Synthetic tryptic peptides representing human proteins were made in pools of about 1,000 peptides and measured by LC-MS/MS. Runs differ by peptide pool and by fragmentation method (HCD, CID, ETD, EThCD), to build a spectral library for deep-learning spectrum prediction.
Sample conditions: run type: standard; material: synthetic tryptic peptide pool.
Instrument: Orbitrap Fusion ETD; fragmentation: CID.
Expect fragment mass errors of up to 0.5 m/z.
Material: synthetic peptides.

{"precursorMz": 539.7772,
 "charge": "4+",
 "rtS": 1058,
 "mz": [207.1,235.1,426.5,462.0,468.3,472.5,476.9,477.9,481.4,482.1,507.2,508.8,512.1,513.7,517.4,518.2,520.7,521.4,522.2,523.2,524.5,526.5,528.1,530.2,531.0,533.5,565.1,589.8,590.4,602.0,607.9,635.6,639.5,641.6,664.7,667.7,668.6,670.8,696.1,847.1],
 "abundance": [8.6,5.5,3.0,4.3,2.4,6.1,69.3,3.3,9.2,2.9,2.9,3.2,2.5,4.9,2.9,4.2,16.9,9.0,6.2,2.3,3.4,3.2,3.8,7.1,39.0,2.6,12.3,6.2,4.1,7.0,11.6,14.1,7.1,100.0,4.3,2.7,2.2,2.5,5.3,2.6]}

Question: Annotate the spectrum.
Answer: 207.1 a2, 235.1 b2, 565.1 y15+++, 589.8 y10++, 607.9 y16+++, 639.5 y11++, 641.6 y17+++, 696.1 y12++, 847.1 y15++

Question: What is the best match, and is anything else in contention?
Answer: SFTQSSQLVSHQRVHTGEK
Confidence in the match: 99%

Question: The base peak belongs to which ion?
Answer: m/z 641.6 is y17+++: the last 17 residues (TQSSQLVSHQRVHTGEK), charge 3+.